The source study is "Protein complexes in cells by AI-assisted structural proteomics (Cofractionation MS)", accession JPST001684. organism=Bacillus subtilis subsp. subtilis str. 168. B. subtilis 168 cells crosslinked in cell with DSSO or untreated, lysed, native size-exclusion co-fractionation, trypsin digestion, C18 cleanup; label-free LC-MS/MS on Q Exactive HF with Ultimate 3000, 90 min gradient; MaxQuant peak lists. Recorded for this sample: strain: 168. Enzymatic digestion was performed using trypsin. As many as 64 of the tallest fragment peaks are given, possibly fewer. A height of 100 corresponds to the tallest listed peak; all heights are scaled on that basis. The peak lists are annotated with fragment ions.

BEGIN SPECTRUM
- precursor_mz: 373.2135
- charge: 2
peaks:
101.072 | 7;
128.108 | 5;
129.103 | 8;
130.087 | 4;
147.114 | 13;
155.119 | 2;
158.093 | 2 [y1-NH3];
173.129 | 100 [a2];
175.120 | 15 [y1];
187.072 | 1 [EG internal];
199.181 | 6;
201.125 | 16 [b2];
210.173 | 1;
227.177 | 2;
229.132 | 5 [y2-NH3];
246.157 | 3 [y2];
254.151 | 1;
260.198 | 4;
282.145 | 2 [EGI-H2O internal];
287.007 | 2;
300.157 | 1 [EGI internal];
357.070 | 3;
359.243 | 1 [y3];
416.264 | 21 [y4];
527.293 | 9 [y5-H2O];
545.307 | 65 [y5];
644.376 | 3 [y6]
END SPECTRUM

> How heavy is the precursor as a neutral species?
The expression (m/z − 1.00728) × 2 evaluates to 744.412 Da.

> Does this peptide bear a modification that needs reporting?
The answer is no.

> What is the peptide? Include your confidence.
1. TVEGIAR (confidence 0.99)

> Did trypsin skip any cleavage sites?
None present.

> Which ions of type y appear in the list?
y1, y2, y3, y4, y5 and y6.

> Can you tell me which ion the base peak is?
Assignment for m/z 173.129: a2, i.e. the first 2 residues (TV), charge 1+, minus CO.

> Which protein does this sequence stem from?
ATP synthase subunit c (atpE, P37815), residues 28 to 34.